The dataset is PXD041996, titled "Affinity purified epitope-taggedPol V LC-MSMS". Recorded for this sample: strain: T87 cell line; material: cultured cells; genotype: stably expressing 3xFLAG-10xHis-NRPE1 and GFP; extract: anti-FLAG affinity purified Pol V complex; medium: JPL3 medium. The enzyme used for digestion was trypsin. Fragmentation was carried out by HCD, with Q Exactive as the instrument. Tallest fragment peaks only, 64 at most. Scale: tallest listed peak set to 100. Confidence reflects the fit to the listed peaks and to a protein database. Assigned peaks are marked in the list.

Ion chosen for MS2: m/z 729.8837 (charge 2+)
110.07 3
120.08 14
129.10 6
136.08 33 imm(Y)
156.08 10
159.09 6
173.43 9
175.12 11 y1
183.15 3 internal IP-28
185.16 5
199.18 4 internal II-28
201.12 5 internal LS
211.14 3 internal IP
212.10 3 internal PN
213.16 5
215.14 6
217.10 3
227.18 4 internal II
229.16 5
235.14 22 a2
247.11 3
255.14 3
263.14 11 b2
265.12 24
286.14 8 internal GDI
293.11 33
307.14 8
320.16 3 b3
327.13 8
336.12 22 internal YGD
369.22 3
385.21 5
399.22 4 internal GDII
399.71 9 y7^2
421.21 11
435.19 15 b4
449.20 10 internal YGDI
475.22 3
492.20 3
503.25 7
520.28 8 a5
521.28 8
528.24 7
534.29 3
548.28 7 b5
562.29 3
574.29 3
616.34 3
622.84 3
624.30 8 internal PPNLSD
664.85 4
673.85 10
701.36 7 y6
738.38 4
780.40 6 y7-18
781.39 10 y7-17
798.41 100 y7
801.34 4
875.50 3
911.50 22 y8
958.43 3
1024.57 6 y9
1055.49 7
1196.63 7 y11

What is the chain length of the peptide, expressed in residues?
Number of residues: 13.

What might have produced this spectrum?
VYGDIIPPNLSDR - secure